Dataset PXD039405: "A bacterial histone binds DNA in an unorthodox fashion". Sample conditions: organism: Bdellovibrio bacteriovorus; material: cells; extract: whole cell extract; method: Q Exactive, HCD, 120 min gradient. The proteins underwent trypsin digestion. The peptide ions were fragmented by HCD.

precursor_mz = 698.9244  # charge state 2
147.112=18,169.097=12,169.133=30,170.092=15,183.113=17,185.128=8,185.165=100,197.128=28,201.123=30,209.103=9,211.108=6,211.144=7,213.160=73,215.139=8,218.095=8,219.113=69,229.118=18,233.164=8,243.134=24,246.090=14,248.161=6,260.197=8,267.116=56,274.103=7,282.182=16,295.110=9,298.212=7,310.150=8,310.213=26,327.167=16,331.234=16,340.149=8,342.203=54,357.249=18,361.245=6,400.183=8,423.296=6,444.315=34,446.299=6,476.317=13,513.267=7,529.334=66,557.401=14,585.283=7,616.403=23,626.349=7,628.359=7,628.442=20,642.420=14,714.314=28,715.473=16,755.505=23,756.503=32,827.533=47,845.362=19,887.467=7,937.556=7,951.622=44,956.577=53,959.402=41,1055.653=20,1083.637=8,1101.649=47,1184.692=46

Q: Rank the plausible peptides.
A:
* VLEVEAQAILALK [99%]

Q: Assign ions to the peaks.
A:
147.11,y(1)
260.20,y(2)
331.23,y(3)
444.32,y(4)
557.40,y(5)
628.44,y(6)
756.50,y(7)
827.53,y(8)
956.58,y(9)
1055.65,y(10)
1184.69,y(11)
213.16,b(2)
342.20,b(3)
185.17,a(2)
298.21,AIL internal
400.18,EAQA internal
Another precursor seems to contribute: YMSDALVGLSLVK, charge 2, m/z 698.38; its peaks: b(2) 295.11, y(4) 446.30, y(6) 616.40, y(7) 715.47, y(11) 1101.65